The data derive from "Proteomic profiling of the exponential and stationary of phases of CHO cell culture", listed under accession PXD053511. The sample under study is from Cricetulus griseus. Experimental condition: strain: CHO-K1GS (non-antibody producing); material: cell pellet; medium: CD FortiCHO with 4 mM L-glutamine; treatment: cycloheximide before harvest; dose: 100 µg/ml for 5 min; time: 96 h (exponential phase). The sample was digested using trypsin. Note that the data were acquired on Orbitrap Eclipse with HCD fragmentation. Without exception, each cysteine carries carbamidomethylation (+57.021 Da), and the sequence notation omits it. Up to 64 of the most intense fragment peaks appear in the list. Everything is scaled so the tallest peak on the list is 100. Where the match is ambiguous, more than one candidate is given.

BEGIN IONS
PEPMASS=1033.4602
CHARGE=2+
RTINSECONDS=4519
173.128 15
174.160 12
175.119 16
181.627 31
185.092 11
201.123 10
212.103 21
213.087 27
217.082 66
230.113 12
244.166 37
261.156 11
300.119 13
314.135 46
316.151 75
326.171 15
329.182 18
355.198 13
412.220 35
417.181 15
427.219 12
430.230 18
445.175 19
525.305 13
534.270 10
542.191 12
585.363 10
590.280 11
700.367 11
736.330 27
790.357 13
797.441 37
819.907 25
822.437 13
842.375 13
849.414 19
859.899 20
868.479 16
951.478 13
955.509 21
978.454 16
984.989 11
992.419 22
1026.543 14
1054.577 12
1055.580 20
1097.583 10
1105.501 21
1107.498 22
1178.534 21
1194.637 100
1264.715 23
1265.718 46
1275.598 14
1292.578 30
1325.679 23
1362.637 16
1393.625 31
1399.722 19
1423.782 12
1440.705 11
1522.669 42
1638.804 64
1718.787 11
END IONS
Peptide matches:
- EMSPDLTNAEELSDCLNK: very strong
Mods: only the fixed ones; Molecular formula: C83H136N22O35S2; Bond coverage: 11 of 17; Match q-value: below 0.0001; Order not shown by the fragments: E1-S3, D5-L6, S13-D14, C15-L16, N17-K18
Annotated peaks: 261.156: y2, 417.181: a4, 445.175: b4, 534.270: y4, 542.191: b5-H2O, 736.330: y6, 849.414: y7, 859.899: y15^2, 978.454: y8, 1107.498: y9, 1178.534: y10, 1292.578: y11, 1393.625: y12, 1718.787: y15